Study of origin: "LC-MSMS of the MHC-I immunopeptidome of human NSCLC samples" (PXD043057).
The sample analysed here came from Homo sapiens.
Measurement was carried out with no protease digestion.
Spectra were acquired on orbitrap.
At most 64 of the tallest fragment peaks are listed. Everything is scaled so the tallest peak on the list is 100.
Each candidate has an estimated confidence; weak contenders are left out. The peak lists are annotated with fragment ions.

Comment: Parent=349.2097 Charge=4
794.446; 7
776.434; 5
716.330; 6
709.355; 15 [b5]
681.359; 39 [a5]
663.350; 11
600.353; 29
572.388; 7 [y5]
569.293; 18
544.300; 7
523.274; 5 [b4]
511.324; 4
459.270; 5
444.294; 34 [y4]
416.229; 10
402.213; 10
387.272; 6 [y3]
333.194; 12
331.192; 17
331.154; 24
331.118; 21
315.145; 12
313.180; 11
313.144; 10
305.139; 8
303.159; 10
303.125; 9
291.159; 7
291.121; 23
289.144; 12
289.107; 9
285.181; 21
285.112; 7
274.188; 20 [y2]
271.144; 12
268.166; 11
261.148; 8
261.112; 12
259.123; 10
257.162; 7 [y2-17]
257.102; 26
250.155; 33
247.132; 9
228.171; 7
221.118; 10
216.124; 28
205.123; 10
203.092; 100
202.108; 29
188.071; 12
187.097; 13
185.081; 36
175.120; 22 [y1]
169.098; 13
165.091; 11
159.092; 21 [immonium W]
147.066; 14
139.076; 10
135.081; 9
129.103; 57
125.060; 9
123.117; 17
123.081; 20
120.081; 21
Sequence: HTRQWLKGLVR - 0.90
Modifications: none | Monoisotopic mass: 1392.8102 Da | Error: -0.4 ppm | Cleavages seen: 7 of 10 | Source protein: E3 ubiquitin-protein ligase MARCHF6 (MARCHF6, O60337) | Position in protein: 544-554 | Protein's organism: Homo sapiens | Stretches of unproven order: H1-Q4